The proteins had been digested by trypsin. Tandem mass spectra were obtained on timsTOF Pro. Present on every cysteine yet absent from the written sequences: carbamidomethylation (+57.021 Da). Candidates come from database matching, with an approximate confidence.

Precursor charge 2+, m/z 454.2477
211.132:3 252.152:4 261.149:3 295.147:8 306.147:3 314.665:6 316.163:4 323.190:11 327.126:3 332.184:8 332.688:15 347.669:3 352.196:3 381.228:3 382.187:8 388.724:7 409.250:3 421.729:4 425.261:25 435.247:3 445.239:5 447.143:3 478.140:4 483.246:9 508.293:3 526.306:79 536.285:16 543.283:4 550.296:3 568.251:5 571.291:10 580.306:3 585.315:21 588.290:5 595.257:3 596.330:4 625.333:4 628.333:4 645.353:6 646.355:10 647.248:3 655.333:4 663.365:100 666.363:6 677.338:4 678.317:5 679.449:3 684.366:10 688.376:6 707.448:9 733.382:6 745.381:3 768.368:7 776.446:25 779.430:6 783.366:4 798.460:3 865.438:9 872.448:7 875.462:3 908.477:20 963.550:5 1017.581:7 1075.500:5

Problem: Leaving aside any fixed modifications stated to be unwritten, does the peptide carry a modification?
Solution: No, none.

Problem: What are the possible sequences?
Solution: MLHTLHR (confidence 99%)

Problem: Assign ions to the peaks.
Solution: {"663.365": "y(5)", "526.306": "y(4)", "776.446": "y(6)", "425.261": "y(3)", "483.246": "b(4)", "382.187": "b(3)", "295.147": "y(2)-NH3", "332.184": "y(5)^2", "388.724": "y(6)^2", "645.353": "y(5)-H2O", "733.382": "b(6)", "445.239": "p-H2O^2", "596.330": "b(5)", "508.293": "y(4)-H2O", "352.196": "internal-LHT"}

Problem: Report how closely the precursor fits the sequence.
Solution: We calculate m/z 454.2502, so the error is -5.4 ppm.

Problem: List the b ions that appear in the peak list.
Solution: b3, b4, b5 and b6.